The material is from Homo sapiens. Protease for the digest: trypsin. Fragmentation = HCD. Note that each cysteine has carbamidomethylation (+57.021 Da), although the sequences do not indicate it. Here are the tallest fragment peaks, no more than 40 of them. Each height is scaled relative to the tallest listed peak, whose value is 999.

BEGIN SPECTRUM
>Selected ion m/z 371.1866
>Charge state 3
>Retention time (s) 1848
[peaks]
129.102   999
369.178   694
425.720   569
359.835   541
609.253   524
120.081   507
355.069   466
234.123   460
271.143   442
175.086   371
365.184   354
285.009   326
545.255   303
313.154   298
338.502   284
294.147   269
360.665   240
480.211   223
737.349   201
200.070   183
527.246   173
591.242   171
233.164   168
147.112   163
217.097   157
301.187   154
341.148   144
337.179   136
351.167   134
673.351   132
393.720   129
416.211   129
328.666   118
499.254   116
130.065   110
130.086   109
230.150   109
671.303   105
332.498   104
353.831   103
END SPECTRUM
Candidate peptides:
1. NFLKEDAM[Oxidation]K: almost certain
Cleavages seen: 8 of 8 | Source protein: MHC class I polypeptide-related sequence A (MICA, Q29983) | Position in protein: 167-175 | Order taken from the database: none
Assigned peaks:
imm. F: 120.081
y1-18: 129.102
y1-17: 130.086
y1: 147.112
y2-64: 230.150
a2: 234.123
y2: 294.147
y3-64: 301.187
y6-64^2: 337.179
y6-17^2: 360.665
y3: 365.184
y6^2: 369.178
y7-64^2: 393.720
y4-64: 416.211
y7^2: 425.720
y4: 480.211
y8^2: 499.254
y5-64: 545.255
y5-18: 591.242
y5: 609.253
y6-64: 673.351
y6: 737.349